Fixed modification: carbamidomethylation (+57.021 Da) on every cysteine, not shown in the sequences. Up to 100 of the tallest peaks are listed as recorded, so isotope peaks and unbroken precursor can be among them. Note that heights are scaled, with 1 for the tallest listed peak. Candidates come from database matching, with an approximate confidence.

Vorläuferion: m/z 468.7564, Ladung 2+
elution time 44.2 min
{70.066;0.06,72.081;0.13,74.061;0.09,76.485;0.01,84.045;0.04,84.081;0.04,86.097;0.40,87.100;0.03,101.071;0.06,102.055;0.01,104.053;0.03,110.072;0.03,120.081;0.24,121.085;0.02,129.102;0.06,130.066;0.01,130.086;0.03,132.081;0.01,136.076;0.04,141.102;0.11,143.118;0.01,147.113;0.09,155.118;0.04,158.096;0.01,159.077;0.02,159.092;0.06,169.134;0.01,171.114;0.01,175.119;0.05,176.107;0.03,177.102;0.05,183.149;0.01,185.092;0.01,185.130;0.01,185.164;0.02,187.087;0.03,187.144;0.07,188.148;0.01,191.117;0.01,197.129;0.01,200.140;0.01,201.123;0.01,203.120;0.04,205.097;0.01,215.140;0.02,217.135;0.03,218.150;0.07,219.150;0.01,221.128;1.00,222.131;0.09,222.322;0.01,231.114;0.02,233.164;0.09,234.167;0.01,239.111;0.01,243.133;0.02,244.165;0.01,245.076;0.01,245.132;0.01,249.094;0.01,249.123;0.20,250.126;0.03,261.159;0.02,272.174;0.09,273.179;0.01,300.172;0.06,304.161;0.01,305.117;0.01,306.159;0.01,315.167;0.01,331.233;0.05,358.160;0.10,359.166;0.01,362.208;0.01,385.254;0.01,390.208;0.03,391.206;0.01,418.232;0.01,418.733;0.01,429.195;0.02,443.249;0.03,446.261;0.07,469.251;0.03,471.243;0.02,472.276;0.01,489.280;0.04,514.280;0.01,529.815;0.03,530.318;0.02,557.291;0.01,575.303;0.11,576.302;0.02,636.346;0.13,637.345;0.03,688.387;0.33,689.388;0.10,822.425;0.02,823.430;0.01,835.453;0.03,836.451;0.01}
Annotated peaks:
m/z 147.11: y1+ +K
m/z 218.15: y2+ +A
m/z 331.23: y3+ +L
m/z 446.26: y4+ +D
m/z 575.30: y5+ +E
m/z 688.39: y6+ +L
m/z 835.45: y7+ +F
m/z 418.23: y7++
m/z 249.12: b2+ +TF
m/z 362.21: b3+ +L
m/z 129.10: y1-H2O+
m/z 130.09: y1-NH3+
m/z 200.14: y2-H2O+
m/z 201.12: y2-NH3+
m/z 557.29: y5-H2O+
m/z 231.11: b2-H2O+
m/z 74.06: a1+
m/z 221.13: a2+
m/z 185.13: internal-LA
m/z 215.14: internal-LE-CO
m/z 233.16: internal-FL-CO
m/z 243.13: internal-LE
m/z 245.08: internal-ED
m/z 261.16: internal-FL
m/z 358.16: internal-LED
m/z 429.20: internal-EDLA
m/z 471.24: internal-LEDL
m/z 84.05: E-H2O immonium
m/z 84.08: K-NH3 immonium
m/z 86.10: L/I immonium
m/z 102.06: E immonium
m/z 120.08: F immonium
m/z 87.10: L/I immonium isotope
m/z 121.09: F immonium isotope
m/z 222.13: a2+ isotope
m/z 234.17: internal-FL-CO isotope
m/z 250.13: b2+ isotope
m/z 359.17: internal-LED isotope
m/z 576.30: y5+ isotope
m/z 689.39: y6+ isotope
m/z 836.45: y7+ isotope
Putative peptide: TFLEDLAK, 99%
PTMs: none | Elemental formula: C43H69N9O14 | Bond coverage: 7 of 7 | Precursor neutral mass: 935.498 Da | Order not shown by the fragments: none

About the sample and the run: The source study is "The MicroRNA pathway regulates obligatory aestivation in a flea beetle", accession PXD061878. Sample source (organism): Psylliodes chrysocephalus. Recorded for this sample: material: whole body, adult females (pool of 4). Digestion protease: trypsin. The instrument was Q Exactive, and the fragmentation method was HCD.